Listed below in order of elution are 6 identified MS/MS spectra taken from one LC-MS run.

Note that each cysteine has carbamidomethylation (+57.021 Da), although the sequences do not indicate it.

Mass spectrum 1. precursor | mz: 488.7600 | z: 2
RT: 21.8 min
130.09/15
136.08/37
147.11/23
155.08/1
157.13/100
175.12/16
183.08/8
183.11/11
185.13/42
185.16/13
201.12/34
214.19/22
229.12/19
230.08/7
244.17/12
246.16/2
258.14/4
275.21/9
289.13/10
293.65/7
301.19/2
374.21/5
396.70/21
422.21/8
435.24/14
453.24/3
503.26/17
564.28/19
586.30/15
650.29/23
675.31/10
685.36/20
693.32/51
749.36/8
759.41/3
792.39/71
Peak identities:
y1-NH3+	130.09
y1+	147.11
a2+	157.13
b2+	185.13
int. VE-CO	201.12
int. VE	229.12
y2+	275.21
int. CK	289.13
y6++	396.70
y3+	435.24
y7++	453.24
y4+	564.28
y5-H2O+	675.31
y5+	693.32
y6+	792.39
Ranking:
* ALVEECKK [99%]

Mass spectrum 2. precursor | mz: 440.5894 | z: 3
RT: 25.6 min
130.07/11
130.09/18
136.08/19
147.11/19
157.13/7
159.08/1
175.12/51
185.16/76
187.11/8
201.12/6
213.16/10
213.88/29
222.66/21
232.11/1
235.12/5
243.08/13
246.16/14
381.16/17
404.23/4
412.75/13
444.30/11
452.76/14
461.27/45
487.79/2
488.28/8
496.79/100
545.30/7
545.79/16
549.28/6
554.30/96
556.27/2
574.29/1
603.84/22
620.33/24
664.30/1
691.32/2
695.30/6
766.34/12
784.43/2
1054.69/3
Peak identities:
y1+	175.12
a2+	185.16
b2+	213.16
y3++	222.66
int. PH	235.12
y6-NH3++	404.23
y6++	412.75
y3+	444.30
y7-NH3++	452.76
y7++	461.27
y8-H2O++	487.79
y8-NH3++	488.28
y8++	496.79
y9-H2O++	545.30
y9-NH3++	545.79
y9++	554.30
Ranking:
* VLDAPHKDLRR [90%]

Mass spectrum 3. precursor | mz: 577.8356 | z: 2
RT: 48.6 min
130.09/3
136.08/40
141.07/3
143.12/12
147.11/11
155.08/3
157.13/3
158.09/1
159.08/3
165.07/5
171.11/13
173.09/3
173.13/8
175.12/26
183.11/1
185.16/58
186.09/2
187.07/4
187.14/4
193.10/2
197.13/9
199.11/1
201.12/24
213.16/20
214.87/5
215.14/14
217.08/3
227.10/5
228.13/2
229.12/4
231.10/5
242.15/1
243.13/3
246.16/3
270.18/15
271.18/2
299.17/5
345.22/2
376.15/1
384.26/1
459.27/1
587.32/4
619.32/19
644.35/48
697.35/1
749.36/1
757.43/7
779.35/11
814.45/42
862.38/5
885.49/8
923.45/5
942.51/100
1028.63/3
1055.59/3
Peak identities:
y1-NH3+	130.09
int. GL-CO	143.12
y1+	147.11
int. QG-CO	158.09
int. GL	171.11
a2+	185.16
int. QG	186.09
b2+	213.16
int. VQ	228.13
int. LGV	270.18
int. QGL	299.17
y5+	587.32
y6+	644.35
y7+	757.43
b8+	814.45
y9+	942.51
Ranking:
* IVQGLGVM[Oxidation]PPK [95%]

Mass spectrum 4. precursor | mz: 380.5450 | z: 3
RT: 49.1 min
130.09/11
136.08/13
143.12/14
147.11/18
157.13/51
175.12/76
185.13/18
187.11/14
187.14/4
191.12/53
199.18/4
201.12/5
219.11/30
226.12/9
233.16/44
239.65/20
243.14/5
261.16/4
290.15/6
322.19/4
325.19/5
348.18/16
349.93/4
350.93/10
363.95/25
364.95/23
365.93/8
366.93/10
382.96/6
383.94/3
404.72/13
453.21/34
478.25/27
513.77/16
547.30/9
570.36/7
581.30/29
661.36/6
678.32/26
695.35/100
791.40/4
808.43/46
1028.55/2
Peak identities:
Y immonium	136.08
a2+	157.13
y1+	175.12
b2+	185.13
int. AF-CO	191.12
int. AF	219.11
int. FI-CO	233.16
int. NK	243.14
int. FI	261.16
y2+	290.15
y5++	348.18
y6++	404.72
y3+	453.21
y7++	478.25
y8++	513.77
y4+	581.30
y5-NH3+	678.32
y5+	695.35
y6-NH3+	791.40
y6+	808.43
Ranking:
* IAFINKYDR [99%]

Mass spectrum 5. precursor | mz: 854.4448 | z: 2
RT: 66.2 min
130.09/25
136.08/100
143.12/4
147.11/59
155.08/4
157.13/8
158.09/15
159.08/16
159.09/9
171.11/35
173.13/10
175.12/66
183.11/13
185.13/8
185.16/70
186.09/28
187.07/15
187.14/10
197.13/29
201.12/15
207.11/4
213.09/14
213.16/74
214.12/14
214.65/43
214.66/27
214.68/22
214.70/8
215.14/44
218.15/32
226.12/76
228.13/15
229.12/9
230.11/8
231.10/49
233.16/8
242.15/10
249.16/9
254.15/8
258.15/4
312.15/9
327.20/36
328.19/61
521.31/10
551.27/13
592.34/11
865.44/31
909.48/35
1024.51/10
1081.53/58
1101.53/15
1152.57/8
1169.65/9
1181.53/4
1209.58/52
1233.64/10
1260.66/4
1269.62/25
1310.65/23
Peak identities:
y1-NH3+	130.09
y1+	147.11
a2+	185.16
int. GAG	186.09
y2-NH3+	201.12
b2+	213.16
y2+	218.15
int. VAG	228.13
int. ATG	230.11
b3+	327.20
y5+	521.31
y6+	592.34
y9+	909.48
y10+	1024.51
y11+	1081.53
y12+	1152.57
y13+	1209.58
y14+	1310.65
Ranking:
* LVNATGAGDSMVAGFVAK [99%]

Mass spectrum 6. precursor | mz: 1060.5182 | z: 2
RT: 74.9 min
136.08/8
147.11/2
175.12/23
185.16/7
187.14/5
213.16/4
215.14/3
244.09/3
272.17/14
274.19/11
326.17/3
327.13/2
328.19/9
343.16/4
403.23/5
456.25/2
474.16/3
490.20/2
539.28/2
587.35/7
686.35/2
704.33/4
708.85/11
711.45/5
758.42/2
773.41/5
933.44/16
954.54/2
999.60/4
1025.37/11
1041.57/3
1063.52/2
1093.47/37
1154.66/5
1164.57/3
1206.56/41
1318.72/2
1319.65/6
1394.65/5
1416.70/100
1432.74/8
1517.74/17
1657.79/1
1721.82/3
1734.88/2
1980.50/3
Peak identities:
y1+	175.12
a2+	185.16
b2+	213.16
int. DAG	244.09
y2+	274.19
b3+	328.19
y3+	403.23
b5+	456.25
b6-CH4SO+	539.28
y5+	587.35
b7+	704.33
y12++	708.85
y7+	773.41
y8+	933.44
y9+	1093.47
y10+	1206.56
y11+	1319.65
y12+	1416.70
y13+	1517.74
y15-CH4SO+	1657.79
Ranking:
* VLDAGM[Oxidation]TPILCCGEALEVR [99%]

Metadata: Protease for the digest: trypsin. Note that the instrument was Q Exactive.